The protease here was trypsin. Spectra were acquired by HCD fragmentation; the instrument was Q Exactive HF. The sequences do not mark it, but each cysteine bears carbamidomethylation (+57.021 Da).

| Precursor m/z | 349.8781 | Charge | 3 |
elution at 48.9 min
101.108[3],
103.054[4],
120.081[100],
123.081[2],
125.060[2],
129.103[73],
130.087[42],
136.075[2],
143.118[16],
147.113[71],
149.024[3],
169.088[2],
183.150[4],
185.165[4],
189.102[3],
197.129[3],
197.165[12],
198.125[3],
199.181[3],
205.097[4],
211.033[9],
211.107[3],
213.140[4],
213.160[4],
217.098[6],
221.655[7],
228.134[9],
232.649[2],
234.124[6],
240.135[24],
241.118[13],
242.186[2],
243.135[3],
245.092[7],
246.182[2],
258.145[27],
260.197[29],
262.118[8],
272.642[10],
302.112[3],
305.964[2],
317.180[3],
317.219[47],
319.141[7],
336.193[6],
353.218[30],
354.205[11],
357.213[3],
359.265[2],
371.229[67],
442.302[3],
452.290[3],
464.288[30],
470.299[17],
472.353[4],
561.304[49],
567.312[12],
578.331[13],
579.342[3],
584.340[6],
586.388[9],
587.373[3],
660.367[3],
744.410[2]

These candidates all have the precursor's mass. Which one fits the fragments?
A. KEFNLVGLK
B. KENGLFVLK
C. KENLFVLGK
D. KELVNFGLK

The answer is KELVNFGLK, option D. Count the b and y ions that match: 4 for A, 4 for B, 4 for C and 10 for D.

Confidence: 99%
Annotation: 101.108: a1; 120.081: immonium F; 129.103: y1-H2O; 130.087: y1-NH3; 147.113: y1; 185.165: LV-CO internal; 205.097: FG internal; 213.160: LV internal; 232.649: y4^2; 234.124: NF-CO internal; 240.135: b2-H2O; 241.118: b2-NH3; 242.186: y2-H2O; 243.135: EL internal; 258.145: b2; 260.197: y2; 262.118: NF internal; 317.219: y3; 319.141: NFG internal; 353.218: b3-H2O; 354.205: b3-NH3; 371.229: b3; 442.302: a4; 452.290: b4-H2O; 464.288: y4; 470.299: b4; 561.304: y5-NH3; 567.312: b5-NH3; 578.331: y5; 584.340: b5; 660.367: y6-NH3